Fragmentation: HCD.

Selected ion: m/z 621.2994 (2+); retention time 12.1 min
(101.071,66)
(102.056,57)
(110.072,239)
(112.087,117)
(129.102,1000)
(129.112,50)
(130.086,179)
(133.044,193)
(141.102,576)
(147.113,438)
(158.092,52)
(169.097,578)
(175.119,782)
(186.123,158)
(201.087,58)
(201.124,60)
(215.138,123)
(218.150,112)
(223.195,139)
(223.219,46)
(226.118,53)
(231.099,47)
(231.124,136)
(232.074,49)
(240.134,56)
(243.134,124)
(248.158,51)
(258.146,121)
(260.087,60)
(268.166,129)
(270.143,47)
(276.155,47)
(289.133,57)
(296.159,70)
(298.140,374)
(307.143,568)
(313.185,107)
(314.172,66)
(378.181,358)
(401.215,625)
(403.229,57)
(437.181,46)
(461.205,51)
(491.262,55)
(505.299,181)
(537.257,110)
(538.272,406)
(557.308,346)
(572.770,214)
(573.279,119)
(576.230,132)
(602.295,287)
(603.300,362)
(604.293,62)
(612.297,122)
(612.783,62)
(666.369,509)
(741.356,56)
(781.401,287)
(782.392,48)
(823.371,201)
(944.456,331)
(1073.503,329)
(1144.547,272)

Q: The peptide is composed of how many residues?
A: The peptide is 10 residues long.

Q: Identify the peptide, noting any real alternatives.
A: PAEYDKHPER
Confidence: 99%
Other contenders: n/a

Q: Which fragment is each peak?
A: 175.119 y1+, 401.215 y3+, 538.272 y4+, 666.369 y5+, 781.401 y6+, 944.456 y7+, 1073.503 y8+, 537.257 y8++, 1144.547 y9+, 572.770 y9++, 169.097 b2+, 298.140 b3+, 461.205 b4+, 576.230 b5+, 158.092 y1-NH3+, 823.371 b7-H2O+, 141.102 a2+, 270.143 a3+, 612.297 p-H2O++, 612.783 p-NH3++, 201.087 internal-AE, 102.056 imm(E), 110.072 imm(H), 112.087 imm(R-NH3), 129.112 imm(R)

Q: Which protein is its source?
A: Alpha-aminoadipic semialdehyde synthase, mitochondrial (AASS, Q9UDR5), residues 281 to 290.

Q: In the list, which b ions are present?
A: b2, b3, b4 and b5.

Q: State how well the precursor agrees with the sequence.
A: Error in ppm: +0.5 (calculated m/z 621.2991).